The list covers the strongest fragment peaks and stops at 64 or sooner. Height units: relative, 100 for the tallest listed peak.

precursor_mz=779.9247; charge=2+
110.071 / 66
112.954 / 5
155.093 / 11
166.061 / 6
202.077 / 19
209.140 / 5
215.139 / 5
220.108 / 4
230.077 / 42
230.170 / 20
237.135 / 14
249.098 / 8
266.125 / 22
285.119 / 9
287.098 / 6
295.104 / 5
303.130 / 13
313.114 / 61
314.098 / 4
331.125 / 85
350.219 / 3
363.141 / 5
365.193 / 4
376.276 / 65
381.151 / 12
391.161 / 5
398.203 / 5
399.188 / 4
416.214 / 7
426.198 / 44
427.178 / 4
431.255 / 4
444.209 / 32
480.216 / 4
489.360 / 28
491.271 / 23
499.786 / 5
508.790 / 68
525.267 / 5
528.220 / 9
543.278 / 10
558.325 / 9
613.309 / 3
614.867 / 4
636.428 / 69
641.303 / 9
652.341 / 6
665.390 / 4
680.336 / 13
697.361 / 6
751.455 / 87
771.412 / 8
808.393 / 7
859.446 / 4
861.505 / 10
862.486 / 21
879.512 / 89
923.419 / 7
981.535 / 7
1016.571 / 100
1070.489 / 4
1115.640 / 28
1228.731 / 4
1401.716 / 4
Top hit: DNTLVHQDFIK[+229.1629] - very high, 99%
Modified residues: a TMT 6/10/11-plex tag on K11; Molecular formula: C67[13C]4H112N17[15N]O21; Monoisotopic mass: 1557.8354 Da; Share of listed intensity explained: 88%; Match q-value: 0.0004; Measured neutral mass: 1557.835 Da; Residues whose order the peaks leave open: D1-N2
Ions assigned: [(110.071, "immonium H"), (209.140, "VH-CO internal"), (215.139, "TL internal"), (230.077, "b2"), (230.170, "intact tag"), (237.135, "VH internal"), (266.125, "HQ internal"), (303.130, "a3"), (313.114, "b3-H2O"), (314.098, "b3-NH3"), (331.125, "b3"), (350.219, "LVH internal"), (365.193, "VHQ internal"), (376.276, "y1"), (381.151, "HQD internal"), (391.161, "QDF internal"), (416.214, "a4"), (426.198, "b4-H2O"), (427.178, "b4-NH3"), (431.255, "y5-H2O^2+"), (444.209, "b4"), (489.360, "y2"), (499.786, "y6-H2O^2+"), (508.790, "y6^2+"), (525.267, "b5-H2O"), (528.220, "HQDF internal"), (543.278, "b5"), (558.325, "y7^2+"), (614.867, "y8^2+"), (636.428, "y3"), (652.341, "a6"), (665.390, "y9^2+"), (680.336, "b6"), (751.455, "y4"), (771.412, "p-NH3^2+"), (808.393, "b7"), (861.505, "y5-H2O"), (862.486, "y5-NH3"), (879.512, "y5"), (923.419, "b8"), (1016.571, "y6"), (1070.489, "b9"), (1115.640, "y7"), (1228.731, "y8")]

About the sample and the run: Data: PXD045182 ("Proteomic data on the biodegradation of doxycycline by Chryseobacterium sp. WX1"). Sample from Chryseobacterium sp. P567. Conditions of this sample: strain: WX1; material: cells; time: 24 h; medium: doxycycline degradation medium. The proteins underwent trypsin digestion. Acquisition: HCD on Orbitrap Exploris 480.